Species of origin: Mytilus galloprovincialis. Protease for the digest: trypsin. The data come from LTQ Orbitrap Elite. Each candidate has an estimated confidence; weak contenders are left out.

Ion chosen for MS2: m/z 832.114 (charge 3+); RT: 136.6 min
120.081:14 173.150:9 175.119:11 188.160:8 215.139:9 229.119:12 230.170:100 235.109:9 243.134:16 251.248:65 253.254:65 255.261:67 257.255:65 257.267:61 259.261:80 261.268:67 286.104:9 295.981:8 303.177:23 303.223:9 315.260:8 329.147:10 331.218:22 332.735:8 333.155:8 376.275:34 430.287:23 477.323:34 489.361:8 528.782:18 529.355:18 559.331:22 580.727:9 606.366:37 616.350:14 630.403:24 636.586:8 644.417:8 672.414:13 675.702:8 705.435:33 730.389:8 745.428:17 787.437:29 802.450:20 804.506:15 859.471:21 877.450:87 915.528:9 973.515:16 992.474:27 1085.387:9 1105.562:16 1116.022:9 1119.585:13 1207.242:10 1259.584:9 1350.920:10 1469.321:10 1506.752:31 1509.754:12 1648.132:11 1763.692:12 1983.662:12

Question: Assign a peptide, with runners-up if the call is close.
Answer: (tmt)-LSVTN(deam)GGNTASSEIEVVETK(tmt), 99%

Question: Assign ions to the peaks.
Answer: cleaved tag 230.170 | a1 315.260 | y1 376.275 | b2 430.287 | y2 477.323 | b3 529.355 | y3 606.366 | b4 630.403 | y4 705.435 | b5 745.428 | b6 802.450 | y5 804.506 | b7 859.471 | y6-H2O 915.528 | b8 973.515

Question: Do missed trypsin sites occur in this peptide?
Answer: Zero missed sites.